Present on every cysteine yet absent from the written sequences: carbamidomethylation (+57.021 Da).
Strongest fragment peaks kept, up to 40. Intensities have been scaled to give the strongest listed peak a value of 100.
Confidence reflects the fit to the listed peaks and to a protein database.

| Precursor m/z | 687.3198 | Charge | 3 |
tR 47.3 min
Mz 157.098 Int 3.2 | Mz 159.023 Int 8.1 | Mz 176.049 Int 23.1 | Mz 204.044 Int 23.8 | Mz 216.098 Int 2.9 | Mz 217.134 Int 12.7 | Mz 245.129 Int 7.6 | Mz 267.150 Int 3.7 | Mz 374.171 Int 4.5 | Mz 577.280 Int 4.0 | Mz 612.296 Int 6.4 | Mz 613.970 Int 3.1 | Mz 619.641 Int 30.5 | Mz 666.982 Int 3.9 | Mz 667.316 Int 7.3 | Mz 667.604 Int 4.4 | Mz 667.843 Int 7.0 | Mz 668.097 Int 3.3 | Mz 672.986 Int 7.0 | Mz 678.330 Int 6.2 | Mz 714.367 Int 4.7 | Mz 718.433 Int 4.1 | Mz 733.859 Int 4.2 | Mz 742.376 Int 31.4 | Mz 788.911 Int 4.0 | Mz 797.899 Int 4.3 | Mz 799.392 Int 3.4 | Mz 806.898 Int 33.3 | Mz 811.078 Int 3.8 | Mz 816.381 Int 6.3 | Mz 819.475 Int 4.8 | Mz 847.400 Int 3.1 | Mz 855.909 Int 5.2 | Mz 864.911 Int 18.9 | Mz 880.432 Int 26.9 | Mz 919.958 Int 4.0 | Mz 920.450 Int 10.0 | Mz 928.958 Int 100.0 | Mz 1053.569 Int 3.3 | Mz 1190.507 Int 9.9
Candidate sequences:
1. (+43.01)-CPFEGCGRSFTTSNIRK, good, 90%
Modifications: carbamylation on the N-terminus; Formula: C85H134N28O28S2; Intensity explained: 71%; Observed mass: 2058.938 Da; Residues the ladder does not order: G5-R8, S9-F10, T11-K17
Explained peaks: a(1) = 176.05, b(1) = 204.04, internal PF-CO = 217.13, internal PF = 245.13, internal PFE = 374.17, y(16) 3+ = 619.64, y(13)-NH3 2+ = 733.86, y(13) 2+ = 742.38, y(14)-H2O 2+ = 797.90, y(14) 2+ = 806.90, y(7) = 819.48, y(15) 2+ = 880.43, y(16)-H2O 2+ = 919.96, y(16)-NH3 2+ = 920.45, y(16) 2+ = 928.96, y(9) = 1053.57

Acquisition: The sample was obtained from Homo sapiens. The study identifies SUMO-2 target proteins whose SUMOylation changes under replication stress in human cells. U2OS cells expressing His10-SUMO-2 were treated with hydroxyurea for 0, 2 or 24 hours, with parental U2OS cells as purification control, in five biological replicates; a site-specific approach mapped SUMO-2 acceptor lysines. The sample: strain: U2OS; treatment: hydroxyurea; time: 24 h; extract: His10-SUMO-2 conjugate purification (denaturing). Proteolytic enzyme: trypsin. The technique used to fragment the peptides was HCD.